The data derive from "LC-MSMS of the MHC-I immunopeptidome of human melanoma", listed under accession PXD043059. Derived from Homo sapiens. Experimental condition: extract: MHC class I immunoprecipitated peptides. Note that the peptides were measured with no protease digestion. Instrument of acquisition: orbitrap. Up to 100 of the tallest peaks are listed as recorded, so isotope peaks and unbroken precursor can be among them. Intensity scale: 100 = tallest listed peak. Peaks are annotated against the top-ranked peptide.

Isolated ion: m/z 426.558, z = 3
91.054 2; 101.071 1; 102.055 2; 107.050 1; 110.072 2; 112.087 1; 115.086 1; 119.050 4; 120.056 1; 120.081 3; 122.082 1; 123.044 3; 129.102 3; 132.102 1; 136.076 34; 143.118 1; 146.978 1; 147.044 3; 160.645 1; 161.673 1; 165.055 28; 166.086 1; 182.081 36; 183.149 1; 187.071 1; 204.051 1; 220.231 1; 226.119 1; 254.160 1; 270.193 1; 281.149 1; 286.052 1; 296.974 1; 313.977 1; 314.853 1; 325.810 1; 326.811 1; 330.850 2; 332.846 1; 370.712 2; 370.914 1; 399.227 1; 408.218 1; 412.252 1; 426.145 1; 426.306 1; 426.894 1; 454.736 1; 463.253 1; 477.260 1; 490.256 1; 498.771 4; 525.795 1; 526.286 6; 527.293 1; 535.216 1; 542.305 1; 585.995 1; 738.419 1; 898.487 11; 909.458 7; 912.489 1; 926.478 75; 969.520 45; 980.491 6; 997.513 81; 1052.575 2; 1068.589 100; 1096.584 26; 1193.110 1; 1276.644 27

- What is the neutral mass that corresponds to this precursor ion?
  Taking the proton mass 1.00728 off the m/z and then multiplying by 3 gives 1276.652 Da.

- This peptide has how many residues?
  It contains 11 residues.

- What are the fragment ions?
  y1 +Y	182.081
y2 +V	281.149
b2 +RL	270.193
b6 2+	370.712
b7 2+ +G	399.227
b8 +E	926.478
b9 +A	997.513
b10 +V	1096.584
b8-NH3	909.458
b8-H2O 2+	454.736
b9-NH3	980.491
b9-H2O 2+	490.256
a8	898.487
a9	969.520
a10	1068.589
internal EG	187.071
imm. Q	101.071
imm. E	102.055
imm. R-NH3	112.087
imm. Y	136.076

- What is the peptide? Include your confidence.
  RLQEGRGEAVY [99%]